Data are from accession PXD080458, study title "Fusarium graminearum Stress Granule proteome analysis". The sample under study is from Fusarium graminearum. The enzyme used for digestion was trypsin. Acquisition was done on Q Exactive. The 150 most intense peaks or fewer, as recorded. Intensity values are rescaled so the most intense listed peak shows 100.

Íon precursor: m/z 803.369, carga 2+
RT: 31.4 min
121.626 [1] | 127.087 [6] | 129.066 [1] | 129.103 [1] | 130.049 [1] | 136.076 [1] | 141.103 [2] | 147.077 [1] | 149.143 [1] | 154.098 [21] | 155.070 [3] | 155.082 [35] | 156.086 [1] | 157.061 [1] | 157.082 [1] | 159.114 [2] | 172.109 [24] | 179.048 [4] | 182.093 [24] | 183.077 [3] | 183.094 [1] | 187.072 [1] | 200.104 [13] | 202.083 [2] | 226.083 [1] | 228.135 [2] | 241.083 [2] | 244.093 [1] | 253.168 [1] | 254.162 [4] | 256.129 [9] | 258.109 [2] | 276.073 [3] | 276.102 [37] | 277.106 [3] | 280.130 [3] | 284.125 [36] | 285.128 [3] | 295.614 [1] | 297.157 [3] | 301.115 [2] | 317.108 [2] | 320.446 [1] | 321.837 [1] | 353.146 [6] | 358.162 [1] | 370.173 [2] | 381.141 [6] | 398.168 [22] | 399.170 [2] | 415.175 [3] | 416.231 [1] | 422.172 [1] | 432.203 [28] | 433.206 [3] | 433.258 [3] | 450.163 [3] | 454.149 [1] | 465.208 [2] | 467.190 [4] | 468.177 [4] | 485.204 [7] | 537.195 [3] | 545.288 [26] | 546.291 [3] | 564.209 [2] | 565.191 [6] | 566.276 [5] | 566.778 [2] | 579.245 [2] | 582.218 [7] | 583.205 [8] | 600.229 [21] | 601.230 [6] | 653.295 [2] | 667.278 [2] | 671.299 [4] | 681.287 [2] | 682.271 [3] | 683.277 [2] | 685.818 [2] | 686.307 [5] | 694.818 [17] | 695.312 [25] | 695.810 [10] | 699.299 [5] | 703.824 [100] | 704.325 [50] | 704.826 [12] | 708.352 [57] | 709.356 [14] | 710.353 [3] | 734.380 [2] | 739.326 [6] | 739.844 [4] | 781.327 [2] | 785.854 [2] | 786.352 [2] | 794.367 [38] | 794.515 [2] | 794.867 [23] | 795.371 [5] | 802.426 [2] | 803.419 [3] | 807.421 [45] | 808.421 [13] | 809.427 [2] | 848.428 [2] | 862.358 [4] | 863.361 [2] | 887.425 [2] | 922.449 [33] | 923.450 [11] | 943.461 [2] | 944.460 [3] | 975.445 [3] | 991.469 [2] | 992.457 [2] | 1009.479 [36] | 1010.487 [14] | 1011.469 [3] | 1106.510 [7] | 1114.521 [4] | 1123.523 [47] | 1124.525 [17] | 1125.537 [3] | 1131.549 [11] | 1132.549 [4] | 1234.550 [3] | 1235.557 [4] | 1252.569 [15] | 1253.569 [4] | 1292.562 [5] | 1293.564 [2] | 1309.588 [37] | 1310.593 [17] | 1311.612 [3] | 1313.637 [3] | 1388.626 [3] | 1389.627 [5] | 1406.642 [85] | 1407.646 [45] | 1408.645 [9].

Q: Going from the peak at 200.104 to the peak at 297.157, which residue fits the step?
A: A gap of 97.053 fits proline (P), residue mass 97.053.

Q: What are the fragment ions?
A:
179.048 → y1 +C(cam)
276.102 → y2 +P
432.203 → y3 +R
545.288 → y4 +L
708.352 → y5 +Y
807.421 → y6 +V
922.449 → y7 +D
1009.479 → y8 +S
1123.523 → y9 +N
1252.569 → y10 +E
1309.588 → y11 +G
1406.642 → y12 +P
703.824 → y12(2+)
200.104 → b2 +QA
297.157 → b3 +P
415.175 → y3-NH3
991.469 → y8-H2O
992.457 → y8-NH3
1234.550 → y10-H2O
1292.562 → y11-NH3
1388.626 → y12-H2O
1389.627 → y12-NH3
694.818 → y12-H2O(2+)
695.312 → y12-NH3(2+)
182.093 → b2-H2O
183.077 → b2-NH3
280.130 → b3-NH3
465.208 → b5-H2O
172.109 → a2
794.367 → prec-H2O(2+)
127.087 → internal PG-CO
155.082 → internal PG
187.072 → internal GE
202.083 → internal NS
226.083 → internal EN-H2O
244.093 → internal EN
254.162 → internal RP
284.125 → internal PGE
301.115 → internal GEN
317.108 → internal NSD
398.168 → internal PGEN
433.258 → internal YLR
485.204 → internal PGENS
600.229 → internal PGENSD
136.076 → Y immonium
156.086 → internal PG M+1
183.094 → b2-H2O M+1
277.106 → y2 M+1
285.128 → internal PGE M+1
399.170 → internal PGEN M+1
433.206 → y3 M+1
546.291 → y4 M+1
601.230 → internal PGENSD M+1
695.810 → y12-NH3(2+) M+1
704.325 → y12(2+) M+1
704.826 → y12(2+) M+2
709.356 → y5 M+1
710.353 → y5 M+2
794.867 → prec-H2O(2+) M+1
795.371 → prec-H2O(2+) M+2
808.421 → y6 M+1
809.427 → y6 M+2
923.450 → y7 M+1
1010.487 → y8 M+1
1124.525 → y9 M+1
1125.537 → y9 M+2
1235.557 → y10-H2O M+1
1253.569 → y10 M+1
1293.564 → y11-NH3 M+1
1310.593 → y11 M+1
1407.646 → y12 M+1
1408.645 → y12 M+2

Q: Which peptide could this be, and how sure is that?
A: QAPGENSDVYLRPC(cam)
Probability correct: 99%

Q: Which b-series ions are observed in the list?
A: b2 and b3.

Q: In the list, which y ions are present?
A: y1, y2, y3, y4, y5, y6, y7, y8, y9, y10, y11 and y12.

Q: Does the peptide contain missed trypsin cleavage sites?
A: None were missed.

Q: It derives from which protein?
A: Glutamine synthetase (A0A8G1G9U1, Gibberella zeae), residues 66 to 79; number of other genes with the same peptide: 1.